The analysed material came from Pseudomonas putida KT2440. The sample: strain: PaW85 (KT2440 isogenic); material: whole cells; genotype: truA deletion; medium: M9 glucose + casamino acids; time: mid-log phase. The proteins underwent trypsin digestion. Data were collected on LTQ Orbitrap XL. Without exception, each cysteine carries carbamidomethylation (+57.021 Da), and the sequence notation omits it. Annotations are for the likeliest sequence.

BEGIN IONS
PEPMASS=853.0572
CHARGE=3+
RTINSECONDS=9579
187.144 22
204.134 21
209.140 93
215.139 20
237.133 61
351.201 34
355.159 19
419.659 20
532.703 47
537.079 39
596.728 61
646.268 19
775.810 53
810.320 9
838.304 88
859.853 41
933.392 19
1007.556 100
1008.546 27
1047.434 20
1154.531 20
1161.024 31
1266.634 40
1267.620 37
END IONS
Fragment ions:
204.134: y2 +GK
351.201: y3 +F
1007.556: y9
1266.634: y12 +SGD
1161.024: y21++
237.133: b2 +HV
838.304: b7
419.659: b7++
532.703: b9++ +PE
596.728: b10++ +Q
646.268: b11++ +V
775.810: b14++ +SGD
859.853: b16++ +PA
933.392: b17++ +F
1047.434: b19++ +VE
209.140: a2
355.159: int(PEQ)
Top hit: HVCCSGHPEQVSGDPAFVELFGK (99%)
Modified residues: only the fixed ones
Theoretical neutral mass: 2556.1526 Da
Precursor error: -1.1 ppm
Share of listed intensity explained: 81%
Bond coverage: 11 of 22
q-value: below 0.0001
Observed mass: 2556.150 Da
Stretches of unproven order: H1-V2, C3-H7, P8-E9, S12-D14, P15-A16, V18-E19, G22-K23